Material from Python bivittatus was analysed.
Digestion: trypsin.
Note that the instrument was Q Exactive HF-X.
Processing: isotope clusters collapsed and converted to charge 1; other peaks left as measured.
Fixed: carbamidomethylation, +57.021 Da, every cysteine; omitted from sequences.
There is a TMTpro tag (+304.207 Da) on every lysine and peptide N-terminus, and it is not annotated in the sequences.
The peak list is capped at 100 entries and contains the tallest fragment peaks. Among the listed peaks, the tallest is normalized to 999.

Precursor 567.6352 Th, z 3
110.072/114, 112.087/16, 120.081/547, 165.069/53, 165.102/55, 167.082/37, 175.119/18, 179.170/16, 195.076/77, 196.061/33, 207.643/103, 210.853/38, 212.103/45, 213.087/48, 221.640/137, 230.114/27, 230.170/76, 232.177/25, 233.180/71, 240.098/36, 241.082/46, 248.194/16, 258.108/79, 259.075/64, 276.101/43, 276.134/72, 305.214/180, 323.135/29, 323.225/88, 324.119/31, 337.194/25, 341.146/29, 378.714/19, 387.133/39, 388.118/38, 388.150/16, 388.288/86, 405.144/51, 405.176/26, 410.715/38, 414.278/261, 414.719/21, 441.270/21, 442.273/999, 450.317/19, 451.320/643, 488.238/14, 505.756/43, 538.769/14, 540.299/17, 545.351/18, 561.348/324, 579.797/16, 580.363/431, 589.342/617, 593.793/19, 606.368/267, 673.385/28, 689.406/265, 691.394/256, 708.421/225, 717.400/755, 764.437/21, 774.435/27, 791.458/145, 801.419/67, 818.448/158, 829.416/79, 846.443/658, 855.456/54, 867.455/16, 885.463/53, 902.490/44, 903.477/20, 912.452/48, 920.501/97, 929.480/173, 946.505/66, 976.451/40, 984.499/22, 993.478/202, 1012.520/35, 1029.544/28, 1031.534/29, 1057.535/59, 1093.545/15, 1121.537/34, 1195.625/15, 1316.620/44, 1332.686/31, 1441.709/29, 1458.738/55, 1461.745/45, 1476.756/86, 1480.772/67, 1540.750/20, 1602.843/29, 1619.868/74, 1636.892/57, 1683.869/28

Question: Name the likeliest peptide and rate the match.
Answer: HFQEM(+15.99)QEK
Estimated probability: 0.99
Other contenders: none

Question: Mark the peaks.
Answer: y1 +K at 451.320, y2 +E at 580.363, y3 +Q at 708.421, y4 +M(+15.99) at 855.456, y5 +E at 984.499, b1 +H at 442.273, b1 2+ at 221.640, b2 +F at 589.342, b3 +Q at 717.400, b4 +E at 846.443, b5 +M(+15.99) at 993.478, b6 +Q at 1121.537, y3-NH3 at 691.394, y4-CH4SO at 791.458, y5-CH4SO at 920.501, y7-CH4SO at 1195.625, b4-NH3 at 829.416, b4-H2O 2+ at 414.719, b5-CH4SO at 929.480, b5-NH3 at 976.451, b5-H2O 2+ at 488.238, b6-CH4SO at 1057.535, a1 at 414.278, a2 at 561.348, a3 at 689.406, a4 at 818.448, a6 at 1093.545, internal-QE-CO at 230.114, internal-QE-H2O at 240.098, internal-QE at 258.108, internal-M(+15.99)Q at 276.101, internal-FQ at 276.134, internal-QEM(+15.99)-H2O at 387.133, internal-QEM(+15.99) at 405.144, internal-FQE at 405.176, imm H at 110.072, imm F at 120.081, cleaved tag at 305.214

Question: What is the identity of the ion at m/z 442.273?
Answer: The ion observed at m/z 442.273 is b1. It represents the first residue (H), charge 1+.

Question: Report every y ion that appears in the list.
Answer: y1, y2, y3, y4 and y5.

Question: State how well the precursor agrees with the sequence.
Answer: The expected m/z is 567.6356, making the error -0.7 ppm.

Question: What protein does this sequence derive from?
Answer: Dystonin isoform X9 (DST, A0A9F5JGB9), residues 515 to 522.